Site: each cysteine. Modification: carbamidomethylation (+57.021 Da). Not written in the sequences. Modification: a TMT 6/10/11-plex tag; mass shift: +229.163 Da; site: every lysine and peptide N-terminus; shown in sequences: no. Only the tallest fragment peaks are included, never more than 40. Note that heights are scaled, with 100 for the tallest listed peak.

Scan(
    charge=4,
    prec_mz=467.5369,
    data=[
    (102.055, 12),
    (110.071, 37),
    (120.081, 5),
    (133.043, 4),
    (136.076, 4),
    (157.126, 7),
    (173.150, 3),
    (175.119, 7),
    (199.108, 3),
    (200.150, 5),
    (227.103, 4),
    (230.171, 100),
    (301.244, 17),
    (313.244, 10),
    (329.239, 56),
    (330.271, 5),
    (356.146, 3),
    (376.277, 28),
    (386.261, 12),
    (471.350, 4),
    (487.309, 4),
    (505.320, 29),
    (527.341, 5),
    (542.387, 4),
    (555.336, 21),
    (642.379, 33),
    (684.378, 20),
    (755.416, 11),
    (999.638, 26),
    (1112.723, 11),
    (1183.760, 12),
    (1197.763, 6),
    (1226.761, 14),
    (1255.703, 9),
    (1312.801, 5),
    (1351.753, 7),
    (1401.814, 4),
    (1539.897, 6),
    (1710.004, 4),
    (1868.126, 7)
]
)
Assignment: VPEEALKHEK
Posterior probability: 0.99
Monoisotopic mass: 1866.1183 Da
Error: +0.1 ppm
Bond coverage: 8 of 9
Peak assignments:
102.06 → imm. E
110.07 → imm. H
199.11 → int(PE-CO)
227.10 → int(PE)
230.17 → cleaved tag
301.24 → a1+
329.24 → b1+
356.15 → int(PEE)
376.28 → y1+
471.35 → int(LK)
487.31 → y2-H2O+
505.32 → y2+
527.34 → a3+
542.39 → int(ALK)
555.34 → b3+
642.38 → y3+
684.38 → b4+
755.42 → b5+
999.64 → y4+
1112.72 → y5+
1183.76 → y6+
1312.80 → y7+

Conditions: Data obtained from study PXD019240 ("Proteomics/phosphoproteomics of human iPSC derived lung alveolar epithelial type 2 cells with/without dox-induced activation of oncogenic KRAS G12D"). Sample from Homo sapiens. Recorded for this sample: strain: iPSC line with NKX2-1 GFP and SFTPC tdTomato reporters; material: iPSC-derived alveolar epithelial type 2 cells; genotype: doxycycline-inducible KRAS G12D in AAVS1; extract: whole proteome; tmt mix: doxycycline vs vehicle. Digest: trypsin. The measurements were made on Q Exactive HF-X. Fragment m/z values are singly charged equivalents where a charge could be assigned, and as recorded otherwise.